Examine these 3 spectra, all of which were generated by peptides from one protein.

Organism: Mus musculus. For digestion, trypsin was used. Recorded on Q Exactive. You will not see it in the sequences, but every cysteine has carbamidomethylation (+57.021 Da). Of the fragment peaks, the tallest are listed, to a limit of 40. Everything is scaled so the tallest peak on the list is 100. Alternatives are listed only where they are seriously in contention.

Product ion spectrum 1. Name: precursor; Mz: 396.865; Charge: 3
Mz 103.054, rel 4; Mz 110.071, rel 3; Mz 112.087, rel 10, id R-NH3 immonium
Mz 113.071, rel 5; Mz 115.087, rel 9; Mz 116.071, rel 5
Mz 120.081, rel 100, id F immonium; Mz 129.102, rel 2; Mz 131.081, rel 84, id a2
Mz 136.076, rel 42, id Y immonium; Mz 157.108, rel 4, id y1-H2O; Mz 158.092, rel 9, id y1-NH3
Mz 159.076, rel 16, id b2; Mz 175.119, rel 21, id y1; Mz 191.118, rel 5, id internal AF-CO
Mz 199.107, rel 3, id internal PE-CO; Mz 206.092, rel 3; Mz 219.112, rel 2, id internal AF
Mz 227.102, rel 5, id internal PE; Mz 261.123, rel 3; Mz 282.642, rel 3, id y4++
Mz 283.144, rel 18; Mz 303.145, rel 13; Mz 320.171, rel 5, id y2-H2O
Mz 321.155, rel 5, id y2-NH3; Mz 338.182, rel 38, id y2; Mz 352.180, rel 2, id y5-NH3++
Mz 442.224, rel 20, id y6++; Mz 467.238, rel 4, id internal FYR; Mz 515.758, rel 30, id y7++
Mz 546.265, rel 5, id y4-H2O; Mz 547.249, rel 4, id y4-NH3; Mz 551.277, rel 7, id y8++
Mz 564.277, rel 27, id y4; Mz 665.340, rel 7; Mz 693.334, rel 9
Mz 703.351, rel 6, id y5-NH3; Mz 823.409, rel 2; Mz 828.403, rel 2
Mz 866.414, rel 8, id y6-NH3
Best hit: SAFYRPEYR
Certainty: 99%
Not ruled out: none close

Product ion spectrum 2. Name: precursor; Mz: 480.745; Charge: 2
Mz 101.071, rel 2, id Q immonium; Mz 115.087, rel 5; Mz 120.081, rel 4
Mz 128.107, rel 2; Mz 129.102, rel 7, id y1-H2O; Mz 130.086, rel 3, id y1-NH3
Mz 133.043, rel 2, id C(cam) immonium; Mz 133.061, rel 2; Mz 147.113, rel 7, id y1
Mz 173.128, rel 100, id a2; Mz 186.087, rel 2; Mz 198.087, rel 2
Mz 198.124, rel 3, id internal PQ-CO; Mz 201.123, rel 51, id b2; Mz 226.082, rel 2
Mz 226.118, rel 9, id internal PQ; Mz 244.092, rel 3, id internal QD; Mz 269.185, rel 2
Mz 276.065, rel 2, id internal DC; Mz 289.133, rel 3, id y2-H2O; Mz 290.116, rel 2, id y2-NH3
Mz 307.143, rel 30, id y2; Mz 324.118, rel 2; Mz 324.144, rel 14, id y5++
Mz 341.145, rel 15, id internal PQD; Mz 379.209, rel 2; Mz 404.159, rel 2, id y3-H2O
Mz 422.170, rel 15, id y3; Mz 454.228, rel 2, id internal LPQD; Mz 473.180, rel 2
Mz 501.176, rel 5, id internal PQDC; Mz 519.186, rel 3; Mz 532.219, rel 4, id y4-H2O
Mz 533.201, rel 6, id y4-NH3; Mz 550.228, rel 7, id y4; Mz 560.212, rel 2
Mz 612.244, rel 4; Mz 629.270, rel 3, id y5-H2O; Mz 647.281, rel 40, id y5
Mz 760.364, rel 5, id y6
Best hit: SLLPQDCK
Certainty: 99%
Not ruled out: none close

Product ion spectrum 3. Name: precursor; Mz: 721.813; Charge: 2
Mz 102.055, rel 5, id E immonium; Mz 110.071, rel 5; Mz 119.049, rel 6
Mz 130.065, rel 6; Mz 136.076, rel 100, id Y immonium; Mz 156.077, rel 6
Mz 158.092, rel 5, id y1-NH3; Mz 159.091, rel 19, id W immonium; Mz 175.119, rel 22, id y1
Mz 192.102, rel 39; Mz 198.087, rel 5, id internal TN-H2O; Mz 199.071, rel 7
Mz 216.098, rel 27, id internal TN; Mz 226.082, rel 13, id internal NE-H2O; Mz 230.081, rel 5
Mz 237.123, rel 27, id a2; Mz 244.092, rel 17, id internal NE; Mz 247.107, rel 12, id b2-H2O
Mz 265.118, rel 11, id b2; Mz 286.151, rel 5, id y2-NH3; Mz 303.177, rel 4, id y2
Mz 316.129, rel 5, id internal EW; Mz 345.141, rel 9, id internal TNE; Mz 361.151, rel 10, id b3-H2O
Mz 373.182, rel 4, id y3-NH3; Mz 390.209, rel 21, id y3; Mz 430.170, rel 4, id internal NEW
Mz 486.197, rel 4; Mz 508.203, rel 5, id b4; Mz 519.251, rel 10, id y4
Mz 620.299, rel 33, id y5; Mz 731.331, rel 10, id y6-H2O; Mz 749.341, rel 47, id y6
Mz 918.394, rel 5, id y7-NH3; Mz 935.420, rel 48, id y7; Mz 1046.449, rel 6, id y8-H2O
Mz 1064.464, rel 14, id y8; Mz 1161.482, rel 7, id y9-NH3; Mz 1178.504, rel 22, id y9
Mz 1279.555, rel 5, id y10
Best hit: YTNEWETESQR
Certainty: 99%
Not ruled out: none close

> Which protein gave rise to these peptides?
Plasma kallikrein (Klkb1, P26262).

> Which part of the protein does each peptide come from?
SAFYRPEYR (155-163), YTNEWETESQR (243-253), SLLPQDCK (334-341).

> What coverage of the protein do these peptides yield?
The protein has 638 residues and they cover 28 of them (4%).